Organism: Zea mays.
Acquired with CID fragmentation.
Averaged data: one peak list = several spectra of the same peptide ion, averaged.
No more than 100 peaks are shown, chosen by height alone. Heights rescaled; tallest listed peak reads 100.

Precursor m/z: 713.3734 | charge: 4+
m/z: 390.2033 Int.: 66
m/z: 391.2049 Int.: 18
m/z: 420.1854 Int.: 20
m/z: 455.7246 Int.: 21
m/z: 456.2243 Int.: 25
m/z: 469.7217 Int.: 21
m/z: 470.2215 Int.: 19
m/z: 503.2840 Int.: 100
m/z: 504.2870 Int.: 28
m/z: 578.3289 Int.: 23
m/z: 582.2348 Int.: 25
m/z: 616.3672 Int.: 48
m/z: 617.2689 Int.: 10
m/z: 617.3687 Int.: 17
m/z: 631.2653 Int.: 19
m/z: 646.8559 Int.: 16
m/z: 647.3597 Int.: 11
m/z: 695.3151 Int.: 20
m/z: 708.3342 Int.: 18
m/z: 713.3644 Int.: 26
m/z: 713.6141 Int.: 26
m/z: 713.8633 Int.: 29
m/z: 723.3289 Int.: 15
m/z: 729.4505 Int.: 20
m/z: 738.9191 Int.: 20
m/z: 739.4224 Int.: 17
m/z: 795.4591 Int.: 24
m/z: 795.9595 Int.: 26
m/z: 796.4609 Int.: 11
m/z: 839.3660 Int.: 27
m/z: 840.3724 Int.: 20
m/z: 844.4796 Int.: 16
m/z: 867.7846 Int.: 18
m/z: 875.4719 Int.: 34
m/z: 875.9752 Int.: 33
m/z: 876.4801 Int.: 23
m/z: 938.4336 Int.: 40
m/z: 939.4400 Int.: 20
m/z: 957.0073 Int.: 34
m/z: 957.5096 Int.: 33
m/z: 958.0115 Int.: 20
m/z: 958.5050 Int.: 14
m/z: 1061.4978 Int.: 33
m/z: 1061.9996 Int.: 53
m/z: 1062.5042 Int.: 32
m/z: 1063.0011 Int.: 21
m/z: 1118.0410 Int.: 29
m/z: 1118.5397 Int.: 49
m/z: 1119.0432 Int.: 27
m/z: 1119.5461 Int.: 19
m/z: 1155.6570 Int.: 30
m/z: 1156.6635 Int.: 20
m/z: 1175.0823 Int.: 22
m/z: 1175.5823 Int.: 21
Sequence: SYHGHLSGVYC[+57.0215]LALHPTIDILLTGGR
Confidence: 99%
Modifications: carbamidomethylation on C11
Molecular formula: C128H200N36O36S
Theoretical neutral mass: 2849.4647 Da
Residues the ladder does not order: S1-H5, S7-G8, P16-I18, T23-R26
Assignments: y4 390.2033; y4 isotope 391.2049; b8++ 420.1854; b9++ 469.7217; b9++ isotope 470.2215; y5 503.2840; y5 isotope 504.2870; y11++ 578.3289; b5 582.2348; y6 616.3672; y6 isotope 617.3687; b11++ 631.2653; y12++ 646.8559; y12++ isotope 647.3597; b6 695.3151; p++++ 713.3644; p++++ isotope 713.6141; p++++ 2nd isotope 713.8633; b13++ 723.3289; y7 729.4505; y14++ 738.9191; y14++ isotope 739.4224; y15++ 795.4591; y15++ isotope 795.9595; y15++ 2nd isotope 796.4609; b8 839.3660; b8 isotope 840.3724; y8 844.4796; y16++ 875.4719; y16++ isotope 875.9752; y16++ 2nd isotope 876.4801; b9 938.4336; b9 isotope 939.4400; y17++ 957.0073; y17++ isotope 957.5096; y17++ 2nd isotope 958.0115; y17++ 3rd isotope 958.5050; b19++ 1061.4978; b19++ isotope 1061.9996; b19++ 2nd isotope 1062.5042; b19++ 3rd isotope 1063.0011; b20++ 1118.0410; b20++ isotope 1118.5397; b20++ 2nd isotope 1119.0432; b20++ 3rd isotope 1119.5461; y11 1155.6570; y11 isotope 1156.6635